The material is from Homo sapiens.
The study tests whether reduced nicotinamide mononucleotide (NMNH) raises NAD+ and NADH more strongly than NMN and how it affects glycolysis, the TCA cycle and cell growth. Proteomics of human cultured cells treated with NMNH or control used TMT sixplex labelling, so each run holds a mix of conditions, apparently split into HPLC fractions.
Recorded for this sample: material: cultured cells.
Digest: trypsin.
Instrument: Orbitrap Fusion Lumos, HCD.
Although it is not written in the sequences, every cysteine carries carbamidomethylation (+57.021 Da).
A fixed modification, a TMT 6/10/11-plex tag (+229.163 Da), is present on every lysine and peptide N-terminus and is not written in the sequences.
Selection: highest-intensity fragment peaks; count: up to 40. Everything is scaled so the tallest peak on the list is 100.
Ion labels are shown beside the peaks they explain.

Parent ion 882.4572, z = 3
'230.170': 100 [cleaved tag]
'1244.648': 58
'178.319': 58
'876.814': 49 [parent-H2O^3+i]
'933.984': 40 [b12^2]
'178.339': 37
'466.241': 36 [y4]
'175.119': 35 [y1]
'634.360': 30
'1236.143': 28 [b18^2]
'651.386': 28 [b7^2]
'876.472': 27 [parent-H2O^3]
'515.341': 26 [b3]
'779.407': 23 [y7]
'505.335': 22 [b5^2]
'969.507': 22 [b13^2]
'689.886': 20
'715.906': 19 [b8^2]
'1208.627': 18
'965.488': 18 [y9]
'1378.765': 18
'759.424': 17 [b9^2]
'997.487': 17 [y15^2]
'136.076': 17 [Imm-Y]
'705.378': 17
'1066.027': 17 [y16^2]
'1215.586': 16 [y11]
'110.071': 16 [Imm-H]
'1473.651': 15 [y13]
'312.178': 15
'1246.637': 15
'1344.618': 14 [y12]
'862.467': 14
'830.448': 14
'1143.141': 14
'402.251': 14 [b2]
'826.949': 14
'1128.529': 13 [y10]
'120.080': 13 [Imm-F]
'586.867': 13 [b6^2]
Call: ATLHKYEESYGEALEGFSR
Confidence: confident
PTMs: only the fixed ones
Chemical formula: C113[13C]8H183N27[15N]2O37
Monoisotopic mass: 2644.3539 Da
Cleavages seen: 13 of 18
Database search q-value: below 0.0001